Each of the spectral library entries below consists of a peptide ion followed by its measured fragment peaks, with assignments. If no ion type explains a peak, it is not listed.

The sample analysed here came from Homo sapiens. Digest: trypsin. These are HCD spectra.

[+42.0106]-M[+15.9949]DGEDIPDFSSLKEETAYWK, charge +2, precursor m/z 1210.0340
147.113 4 y1
159.091 8 imm W
190.053 23 b1
213.087 4 internal PD
245.077 3 internal ED
298.103 4 b3-CH4SO
302.098 25 internal DGE
305.079 10 b2
333.191 20 y2
362.101 13 b3
417.124 100 internal DGED
427.145 5 b4-CH4SO
491.143 16 b4
496.255 10 y3
542.172 15 b5-CH4SO
567.292 4 y4
588.159 8 b5-H2O
606.170 47 b5
668.338 5 y5
691.260 4 a6
719.255 7 b6
744.871 6 y12^2
797.381 5 y6
850.910 38 y14^2
907.452 15 y15^2
926.422 7 y7
964.966 3 y16^2
1054.520 8 y8
1057.998 6 y18^2
1178.036 18 prec-CH4SO^2
1254.635 5 y10
1341.665 7 y11
1488.735 7 y12
1700.816 47 y14
Estimated probability: 99%

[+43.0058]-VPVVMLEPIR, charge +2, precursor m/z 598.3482
115.087 9 a1
143.082 3 b1
169.134 64 internal PV-CO
171.149 1 internal VV-CO
175.119 6 y1
197.129 60 internal PV
199.144 1 internal VV
203.122 2 internal VM-CO
231.116 1 internal VM
240.134 8 b2
296.197 36 internal PVV
311.207 2 a3
339.203 6 b3
368.230 3 y3-NH3
385.256 21 y3
427.238 10 internal PVVM
438.271 5 b4
496.288 2 y4-H2O
514.299 20 y4
527.311 14 y9^2
540.322 5 internal PVVML
627.383 35 y5
669.367 3 internal PVVMLE
758.424 67 y6
857.493 100 y7
956.562 21 y8
1053.615 14 y9
Estimated probability: 99%

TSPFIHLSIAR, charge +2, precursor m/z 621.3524
110.071 7 imm H
120.081 10 imm F
161.092 18 a2
175.120 12 y1
185.129 5 internal IA
189.087 14 b2
217.135 11 internal PF-CO
245.129 30 internal PF
348.713 9 y6^2
358.214 7 internal PFI
405.256 10 y7^2
433.213 9 b4
446.275 12 y4
478.792 6 y8^2
527.315 100 y9^2
559.355 21 y5
561.829 6 y10-H2O^2
570.832 21 y10^2
612.347 17 prec-H2O^2
696.416 60 y6
809.500 22 y7
956.566 15 y8
1053.621 22 y9
Estimated probability: 99%